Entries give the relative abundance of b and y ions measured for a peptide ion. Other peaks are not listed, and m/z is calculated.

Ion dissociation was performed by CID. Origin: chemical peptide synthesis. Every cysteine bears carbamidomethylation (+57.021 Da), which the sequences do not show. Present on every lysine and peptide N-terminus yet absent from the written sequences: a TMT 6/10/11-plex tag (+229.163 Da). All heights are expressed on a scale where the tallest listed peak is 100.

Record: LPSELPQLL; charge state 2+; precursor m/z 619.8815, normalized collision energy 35
* 245.186 , 5 <y_2>
* 343.254 , 7 <b_1>
* 470.297 , 82 <y_4>
* 527.339 , 1 <b_3>
* 583.381 , 5 <y_5>
* 656.382 , 7 <b_4>
* 769.466 , 100 <b_5>
* 896.509 , 6 <y_8>
* 994.577 , 20 <b_7>

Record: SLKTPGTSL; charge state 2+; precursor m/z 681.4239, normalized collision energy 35
* 317.202 , 12 <b_1>
* 320.182 , 1 <y_3>
* 377.203 , 1 <y_4>
* 430.286 , 10 <b_2>
* 444.800 , 56 <b_4²⁺>
* 474.256 , 37 <y_5>
* 493.326 , 2 <b_5²⁺>
* 521.837 , 33 <b_6²⁺>
* 572.361 , 79 <b_7²⁺>
* 575.304 , 13 <y_6>
* 615.877 , 100 <b_8²⁺>
* 787.544 , 21 <b_3>
* 888.592 , 58 <b_4>
* 932.561 , 22 <y_7>
* 1042.666 , 2 <b_6>
* 1045.646 , 12 <y_8>
* 1143.714 , 2 <b_7>

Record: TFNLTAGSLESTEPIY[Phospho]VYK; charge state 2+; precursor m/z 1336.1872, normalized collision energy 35
* 376.276 , 8 <y_1>
* 478.286 , 5 <b_2>
* 539.339 , 27 <y_2>
* 592.329 , 15 <b_3>
* 638.407 , 17 <y_3>
* 704.852 , 1 <y_9²⁺>
* 705.413 , 23 <b_4>
* 769.373 , 2 <y_10²⁺>
* 806.461 , 31 <b_5>
* 869.431 , 2 <y_12²⁺>
* 877.498 , 29 <b_6>
* 881.437 , 16 <y_4>
* 897.942 , 5 <y_13²⁺>
* 933.460 , 7 <y_14²⁺>
* 934.520 , 26 <b_7>
* 983.984 , 5 <y_15²⁺>
* 994.521 , 25 <y_5>
* 1021.552 , 30 <b_8>
* 1040.526 , 8 <y_16²⁺>
* 1091.574 , 100 <y_6>
* 1097.548 , 6 <y_17²⁺>
* 1134.636 , 22 <b_9>
* 1171.082 , 12 <y_18²⁺>
* 1220.617 , 20 <y_7>
* 1263.678 , 66 <b_10>
* 1321.664 , 12 <y_8>
* 1350.710 , 10 <b_11>
* 1408.696 , 26 <y_9>
* 1451.758 , 12 <b_12>
* 1537.739 , 9 <y_10>
* 1580.801 , 37 <b_13>
* 1650.823 , 7 <y_11>
* 1677.853 , 3 <b_14>
* 1737.855 , 7 <y_12>
* 1790.937 , 6 <b_15>
* 1794.876 , 10 <y_13>
* 1865.914 , 5 <y_14>
* 1966.961 , 5 <y_15>

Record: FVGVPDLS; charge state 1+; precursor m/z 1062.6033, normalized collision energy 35
* 377.239 , 14 <b_1>
* 431.214 , 2 <y_4>
* 476.307 , 21 <b_2>
* 533.328 , 62 <b_3>
* 632.397 , 100 <b_4>
* 686.372 , 1 <y_7>
* 844.477 , 68 <b_6>
* 957.561 , 27 <b_7>

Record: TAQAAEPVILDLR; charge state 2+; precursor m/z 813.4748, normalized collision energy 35
* 288.203 , 58 <y_2>
* 331.218 , 8 <b_1>
* 402.255 , 8 <b_2>
* 403.230 , 3 <y_3>
* 477.785 , 1 <y_8²⁺>
* 516.314 , 2 <y_4>
* 530.314 , 19 <b_3>
* 601.351 , 16 <b_4>
* 629.398 , 3 <y_5>
* 672.388 , 17 <b_5>
* 728.466 , 3 <y_6>
* 801.430 , 54 <b_6>
* 825.519 , 36 <y_7>
* 898.483 , 1 <b_7>
* 954.562 , 10 <y_8>
* 997.552 , 13 <b_8>
* 1025.599 , 16 <y_9>
* 1096.636 , 16 <y_10>
* 1110.636 , 12 <b_9>
* 1223.720 , 8 <b_10>
* 1224.695 , 12 <y_11>
* 1295.732 , 13 <y_12>
* 1338.747 , 100 <b_11>
* 1451.831 , 8 <b_12>